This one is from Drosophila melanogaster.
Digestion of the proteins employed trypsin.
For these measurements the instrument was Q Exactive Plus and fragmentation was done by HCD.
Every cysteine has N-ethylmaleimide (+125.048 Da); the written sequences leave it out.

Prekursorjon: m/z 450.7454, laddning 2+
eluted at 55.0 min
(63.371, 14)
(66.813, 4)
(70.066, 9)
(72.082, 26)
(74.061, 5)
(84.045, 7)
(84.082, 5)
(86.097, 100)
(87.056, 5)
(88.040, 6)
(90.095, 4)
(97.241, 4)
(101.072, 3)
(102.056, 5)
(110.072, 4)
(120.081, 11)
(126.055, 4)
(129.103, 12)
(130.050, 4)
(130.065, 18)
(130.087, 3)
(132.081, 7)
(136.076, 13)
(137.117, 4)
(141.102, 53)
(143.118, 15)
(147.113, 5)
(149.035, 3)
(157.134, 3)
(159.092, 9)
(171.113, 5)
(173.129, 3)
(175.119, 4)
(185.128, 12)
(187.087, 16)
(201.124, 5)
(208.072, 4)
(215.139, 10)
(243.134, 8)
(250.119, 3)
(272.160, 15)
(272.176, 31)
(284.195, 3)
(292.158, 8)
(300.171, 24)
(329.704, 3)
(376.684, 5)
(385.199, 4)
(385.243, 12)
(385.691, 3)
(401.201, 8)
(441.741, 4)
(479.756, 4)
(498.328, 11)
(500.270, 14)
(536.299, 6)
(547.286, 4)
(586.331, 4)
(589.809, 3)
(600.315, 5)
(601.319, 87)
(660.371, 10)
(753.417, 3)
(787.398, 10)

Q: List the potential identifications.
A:
1. LWTVESR[+10.0083] (confidence 0.99)

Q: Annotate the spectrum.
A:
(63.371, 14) unknown
(66.813, 4) unknown
(70.066, 9) unknown
(72.082, 26) V immonium
(74.061, 5) T immonium
(84.045, 7) E-H2O immonium
(84.082, 5) unknown
(86.097, 100) L/I immonium
(87.056, 5) unknown
(88.040, 6) unknown
(90.095, 4) unknown
(97.241, 4) unknown
(101.072, 3) unknown
(102.056, 5) E immonium
(110.072, 4) unknown
(120.081, 11) unknown
(126.055, 4) unknown
(129.103, 12) unknown
(130.050, 4) unknown
(130.065, 18) unknown
(130.087, 3) unknown
(132.081, 7) unknown
(136.076, 13) unknown
(137.117, 4) unknown
(141.102, 53) unknown
(143.118, 15) unknown
(147.113, 5) unknown
(149.035, 3) unknown
(157.134, 3) unknown
(159.092, 9) W immonium
(171.113, 5) unknown
(173.129, 3) int TV-CO
(175.119, 4) unknown
(185.128, 12) y1+
(187.087, 16) unknown
(201.124, 5) int TV
(208.072, 4) unknown
(215.139, 10) unknown
(243.134, 8) unknown
(250.119, 3) unknown
(272.160, 15) y2+
(272.176, 31) a2+
(284.195, 3) unknown
(292.158, 8) y5-H2O++
(300.171, 24) b2+
(329.704, 3) unknown
(376.684, 5) unknown
(385.199, 4) y6-H2O++
(385.243, 12) unknown
(385.691, 3) y6-NH3++
(401.201, 8) y3+
(441.741, 4) precursor-H2O++
(479.756, 4) unknown
(498.328, 11) unknown
(500.270, 14) y4+
(536.299, 6) unknown
(547.286, 4) unknown
(586.331, 4) unknown
(589.809, 3) unknown
(600.315, 5) unknown
(601.319, 87) y5+
(660.371, 10) unknown
(753.417, 3) unknown
(787.398, 10) y6+

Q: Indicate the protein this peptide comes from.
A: Actin-interacting protein 1 (flr, Q9VU68), residues 265 to 271; the same sequence is also encoded elsewhere (other genes: 1).

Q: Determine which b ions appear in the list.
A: b2.

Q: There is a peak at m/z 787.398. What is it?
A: m/z 787.398, ion y6+, the last 6 residues (WTVESR), charge 1+.

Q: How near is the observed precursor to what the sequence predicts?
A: Expected m/z 450.7443; deviation +2.5 ppm.